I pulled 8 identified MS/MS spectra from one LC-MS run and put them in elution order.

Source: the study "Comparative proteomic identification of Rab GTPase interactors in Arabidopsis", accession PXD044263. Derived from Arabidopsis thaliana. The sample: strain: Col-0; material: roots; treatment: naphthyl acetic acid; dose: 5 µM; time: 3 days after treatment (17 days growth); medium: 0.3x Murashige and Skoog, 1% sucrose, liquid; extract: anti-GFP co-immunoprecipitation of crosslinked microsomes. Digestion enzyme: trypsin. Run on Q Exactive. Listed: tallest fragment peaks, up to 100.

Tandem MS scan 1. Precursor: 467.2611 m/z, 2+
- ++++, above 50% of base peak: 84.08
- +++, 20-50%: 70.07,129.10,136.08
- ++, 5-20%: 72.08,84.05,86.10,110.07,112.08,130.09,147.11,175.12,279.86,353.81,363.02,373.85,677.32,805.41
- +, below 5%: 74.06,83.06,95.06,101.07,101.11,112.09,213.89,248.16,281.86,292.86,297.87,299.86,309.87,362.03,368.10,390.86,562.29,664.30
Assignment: KKDWQTK (prob. 0.90)
Peaks accounted for:
y1 147.11
y2 248.16
y4 562.29
y5 677.32
y6 805.41
y1-H2O 129.10
y1-NH3 130.09
a1 101.11
imm. T 74.06
imm. Q-NH3 84.05
imm. K-NH3 84.08
imm. Q 101.07

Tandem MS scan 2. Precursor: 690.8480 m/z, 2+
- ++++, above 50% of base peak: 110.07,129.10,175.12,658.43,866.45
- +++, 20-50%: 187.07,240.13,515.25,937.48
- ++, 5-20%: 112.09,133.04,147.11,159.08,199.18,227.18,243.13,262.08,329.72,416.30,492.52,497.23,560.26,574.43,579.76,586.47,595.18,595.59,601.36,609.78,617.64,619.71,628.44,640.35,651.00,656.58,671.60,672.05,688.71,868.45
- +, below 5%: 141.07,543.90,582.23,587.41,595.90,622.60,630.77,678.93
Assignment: GEEKAPEHLGASR (prob. 0.90)
Peaks accounted for:
y1 175.12
y6 640.35
y8 866.45
y9 937.48
b2 187.07
b5 515.25
b5-H2O 497.23
a2 159.08
imm. H 110.07
imm. R-NH3 112.09

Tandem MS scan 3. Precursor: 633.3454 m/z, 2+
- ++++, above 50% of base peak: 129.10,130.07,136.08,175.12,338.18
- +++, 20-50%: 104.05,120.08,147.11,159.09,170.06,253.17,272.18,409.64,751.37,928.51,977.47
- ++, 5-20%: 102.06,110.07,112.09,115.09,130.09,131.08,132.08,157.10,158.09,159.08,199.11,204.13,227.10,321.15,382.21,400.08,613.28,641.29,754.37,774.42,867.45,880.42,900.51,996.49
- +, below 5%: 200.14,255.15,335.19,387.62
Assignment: LRELISSEYR (prob. 0.99)
Peaks accounted for:
y1 175.12
y2 338.18
y5 641.29
y6 754.37
y7 867.45
y8 996.49
b8 928.51
y1-NH3 158.09
y2-NH3 321.15
b2-NH3 253.17
b3-NH3 382.21
a8 900.51
imm. E 102.06
imm. R-NH3 112.09
imm. Y 136.08

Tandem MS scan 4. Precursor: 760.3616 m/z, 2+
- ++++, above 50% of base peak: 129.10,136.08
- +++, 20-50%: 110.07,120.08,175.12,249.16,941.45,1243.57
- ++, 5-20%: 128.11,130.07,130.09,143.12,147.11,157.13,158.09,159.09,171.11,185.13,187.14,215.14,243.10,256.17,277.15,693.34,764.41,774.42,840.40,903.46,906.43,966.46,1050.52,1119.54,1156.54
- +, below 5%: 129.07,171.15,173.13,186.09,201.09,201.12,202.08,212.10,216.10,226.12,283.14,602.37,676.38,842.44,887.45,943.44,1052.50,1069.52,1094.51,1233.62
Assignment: YLSSQTFSC(cam)ASLR (prob. 0.99)
Peaks accounted for:
y1 175.12
y6 693.34
y7 840.40
y8 941.45
y9 1069.52
y10 1156.54
y11 1243.57
b2 277.15
y1-NH3 158.09
a2 249.16
int LS-CO 173.13
int LS 201.12
int SQ 216.10
imm. F 120.08
imm. Y 136.08

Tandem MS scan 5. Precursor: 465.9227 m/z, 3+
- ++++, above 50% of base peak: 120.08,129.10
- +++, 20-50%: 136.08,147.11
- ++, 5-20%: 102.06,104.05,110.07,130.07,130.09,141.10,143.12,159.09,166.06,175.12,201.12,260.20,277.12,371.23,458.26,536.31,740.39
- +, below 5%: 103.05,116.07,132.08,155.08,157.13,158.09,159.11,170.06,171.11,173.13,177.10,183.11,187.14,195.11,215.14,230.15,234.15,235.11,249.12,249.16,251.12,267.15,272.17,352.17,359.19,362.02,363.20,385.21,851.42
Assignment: TKEVPTGFFEIK (prob. 0.99)
Peaks accounted for:
y1 147.11
y2 260.20
y4 536.31
y6 740.39
b2 230.15
b3 359.19
b4 458.26
y1-H2O 129.10
y1-NH3 130.09
y3-H2O 371.23
int FE-CO 249.12
int FE 277.12
int GFF 352.17
imm. E 102.06
imm. F 120.08

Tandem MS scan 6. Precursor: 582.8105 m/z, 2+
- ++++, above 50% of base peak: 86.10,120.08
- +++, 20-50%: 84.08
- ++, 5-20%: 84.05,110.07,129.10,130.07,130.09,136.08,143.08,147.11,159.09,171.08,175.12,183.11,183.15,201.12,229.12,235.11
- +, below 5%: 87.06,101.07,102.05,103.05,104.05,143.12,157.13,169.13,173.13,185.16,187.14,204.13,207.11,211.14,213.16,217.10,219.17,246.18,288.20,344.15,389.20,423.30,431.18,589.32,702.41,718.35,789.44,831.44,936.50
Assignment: LDFSIDDIVK (prob. 0.99)
Peaks accounted for:
y1 147.11
y2 246.18
y5 589.32
y6 702.41
y7 789.44
y8 936.50
b2 229.12
y1-H2O 129.10
y1-NH3 130.09
a2 201.12
int IV-CO 185.16
int FS-CO 207.11
int IV 213.16
int FS-H2O 217.10
int FS 235.11
int IDD 344.15
int SIDD 431.18
imm. K-NH3 84.08
imm. L/I 86.10
imm. F 120.08

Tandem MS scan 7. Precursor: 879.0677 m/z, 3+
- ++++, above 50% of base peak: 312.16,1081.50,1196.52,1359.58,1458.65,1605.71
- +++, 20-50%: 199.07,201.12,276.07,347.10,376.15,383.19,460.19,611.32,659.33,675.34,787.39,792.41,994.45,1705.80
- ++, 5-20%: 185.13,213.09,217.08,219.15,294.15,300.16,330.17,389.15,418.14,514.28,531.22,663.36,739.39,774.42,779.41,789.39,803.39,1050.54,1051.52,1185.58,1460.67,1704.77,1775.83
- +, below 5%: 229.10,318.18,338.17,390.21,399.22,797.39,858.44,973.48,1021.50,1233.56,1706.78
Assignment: ESLAAC(cam)DIAVFVYDSSDESSWKR (prob. 0.99)
Peaks accounted for:
y5 663.36
y6 792.41
y8 994.45
y9 1081.50
y10 1196.52
y11 1359.58
y12 1458.65
y13 1605.71
y14 1704.77
y15 1775.83
b2 217.08
b3 330.17
b2-H2O 199.07
b3-H2O 312.16
b4-H2O 383.19
int LA 185.13
int SL 201.12
int C(cam)D 276.07
int DIA 300.16
int AC(cam)D 347.10
int C(cam)DI 389.15
int DIAV 399.22
int AAC(cam)D 418.14
int AC(cam)DI 460.19

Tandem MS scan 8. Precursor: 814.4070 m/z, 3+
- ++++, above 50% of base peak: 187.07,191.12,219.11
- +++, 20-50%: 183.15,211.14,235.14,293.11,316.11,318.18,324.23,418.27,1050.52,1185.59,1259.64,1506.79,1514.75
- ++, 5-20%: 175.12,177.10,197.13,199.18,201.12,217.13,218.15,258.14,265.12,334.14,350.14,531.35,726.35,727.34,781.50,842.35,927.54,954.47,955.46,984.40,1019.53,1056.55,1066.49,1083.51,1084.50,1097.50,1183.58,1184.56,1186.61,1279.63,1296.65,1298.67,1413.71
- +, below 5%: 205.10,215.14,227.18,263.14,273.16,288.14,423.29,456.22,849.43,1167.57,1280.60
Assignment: AFVYEGFLTDLEC(cam)DHLISLAK (prob. 0.99)
Peaks accounted for:
y2 218.15
y4 418.27
y5 531.35
y7 781.50
y9 1056.55
y10 1185.59
y11 1298.67
y12 1413.71
y13 1514.75
b2 219.11
b3 318.18
y2-NH3 201.12
y10-H2O 1167.57
a2 191.12
int GF-CO 177.10
int LT-H2O 197.13
int LI-CO 199.18
int GF 205.10
int LT 215.14
int LI 227.18
int VY-CO 235.14
int VY 263.14
int YE-CO 265.12
int YE 293.11
int EGF 334.14
int YEG 350.14
Looks chimeric with: GEELFTGVVPILVELDGDVNGHK/3 at m/z 813.09, with b2 187.07, b3 316.11, y7 726.35, y9 954.47, y10 1083.51